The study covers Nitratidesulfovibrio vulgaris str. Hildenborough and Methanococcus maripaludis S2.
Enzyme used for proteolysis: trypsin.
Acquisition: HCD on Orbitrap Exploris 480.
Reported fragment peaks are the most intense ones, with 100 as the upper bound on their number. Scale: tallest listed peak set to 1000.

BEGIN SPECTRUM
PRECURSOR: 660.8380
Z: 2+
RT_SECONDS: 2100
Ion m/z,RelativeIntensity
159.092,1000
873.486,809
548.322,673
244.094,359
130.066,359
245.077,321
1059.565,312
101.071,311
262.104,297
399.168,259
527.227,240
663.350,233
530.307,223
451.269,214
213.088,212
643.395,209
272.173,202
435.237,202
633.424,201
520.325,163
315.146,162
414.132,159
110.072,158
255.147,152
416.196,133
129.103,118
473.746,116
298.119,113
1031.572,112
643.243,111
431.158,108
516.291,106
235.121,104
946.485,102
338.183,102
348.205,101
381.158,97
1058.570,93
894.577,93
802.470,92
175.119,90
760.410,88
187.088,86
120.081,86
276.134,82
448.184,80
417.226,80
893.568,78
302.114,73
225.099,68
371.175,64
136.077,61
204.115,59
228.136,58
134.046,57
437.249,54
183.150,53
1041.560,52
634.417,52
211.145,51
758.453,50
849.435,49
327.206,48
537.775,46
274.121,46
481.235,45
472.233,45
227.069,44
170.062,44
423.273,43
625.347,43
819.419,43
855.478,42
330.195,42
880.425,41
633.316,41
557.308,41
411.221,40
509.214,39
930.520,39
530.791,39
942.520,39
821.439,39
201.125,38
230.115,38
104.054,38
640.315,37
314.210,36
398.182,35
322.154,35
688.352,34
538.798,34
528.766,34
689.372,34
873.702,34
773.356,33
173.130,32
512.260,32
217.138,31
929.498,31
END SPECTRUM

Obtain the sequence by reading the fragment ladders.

Precursor m/z 660.8380 at 2+ works out to 1319.661 Da neutral mass.

Starting from water plus a proton (19.018), the y series reads from the C-terminus:
y1 134.046: +115.028 = D
y2 262.104: +128.058 = Q
y3 448.184: +186.080 = W
y(n) 773.356: +325.172 = a stretch of undetermined residues
Gap between the last y ion and the whole peptide (MH+): 547.31 = a stretch of undetermined residues

The b series goes from the N-terminus, and its starting value is a proton (1.007):
b2 211.145: +210.138 = a gap, perhaps L/I + P
b3 348.205: +137.060 = H
b4 435.237: +87.032 = S
b5 548.322: +113.085 = L/I
b7 758.453: +210.131 = a gap, perhaps L/I + P
b8 873.486: +115.033 = D
b9 1059.565: +186.079 = W
From the last b ion up to MH+ less water: 243.09 = a gap, perhaps D + Q, or E + N, or G + W

Reading, N- to C-terminus: <gap 210.138>HSL<gap 210.131>DWQD (unresolved stretches are given as masses). I and L are not distinguished.

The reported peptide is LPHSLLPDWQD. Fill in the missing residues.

210.138 Da is LP, whose residues add up to 210.137.
210.131 Da is LP, whose residues add up to 210.137.
Its calculated mass is 1319.651 Da, and the precursor gives 1319.661.

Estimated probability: 0.99
Fragment assignments: 134.046 = y1; 262.104 = y2; 448.184 = y3; 773.356 = y6; 211.145 = b2; 348.205 = b3; 435.237 = b4; 548.322 = b5; 758.453 = b7; 873.486 = b8; 437.249 = b8++; 1059.565 = b9; 244.094 = y2-H2O; 245.077 = y2-NH3; 431.158 = y3-NH3; 643.243 = y5-NH3; 330.195 = b3-H2O; 417.226 = b4-H2O; 530.307 = b5-H2O; 643.395 = b6-H2O; 855.478 = b8-H2O; 1041.560 = b9-H2O; 183.150 = a2; 520.325 = a5; 1031.572 = a9; 173.130 = int. SL-CO; 201.125 = int. SL; 213.088 = int. PD; 225.099 = int. HS; 235.121 = int. PH; 274.121 = int. DW-CO; 302.114 = int. DW; 314.210 = int. SLL; 315.146 = int. WQ; 322.154 = int. PHS; 338.183 = int. HSL; 399.168 = int. PDW; 451.269 = int. HSLL; 527.227 = int. PDWQ; 101.071 = Q immonium; 110.072 = H immonium; 159.092 = W immonium